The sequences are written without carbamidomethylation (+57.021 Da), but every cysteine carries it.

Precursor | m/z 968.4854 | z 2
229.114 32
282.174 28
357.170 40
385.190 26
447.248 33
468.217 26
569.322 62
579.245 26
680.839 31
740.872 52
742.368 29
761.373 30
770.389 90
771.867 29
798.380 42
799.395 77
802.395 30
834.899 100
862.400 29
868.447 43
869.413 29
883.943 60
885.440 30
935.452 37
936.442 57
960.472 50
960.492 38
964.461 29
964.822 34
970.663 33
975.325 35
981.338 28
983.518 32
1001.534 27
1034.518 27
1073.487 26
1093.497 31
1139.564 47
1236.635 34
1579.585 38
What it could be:
  GIVEGLMTTVHSYTATQK	0.75
Observed mass: 1934.956 Da
Peak labels: {"y4": 447.248, "y7": 798.380, "y8": 935.452, "y9": 1034.518, "y11": 1236.635, "y13++": 740.872, "b6": 569.322, "b10": 1001.534, "b10-H2O": 983.518, "b15-H2O++": 771.867}

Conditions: Conditions of this sample: organism: Macaca fascicularis; material: sperm. Proteolysis: trypsin. The instrument in this experiment was timsTOF Pro.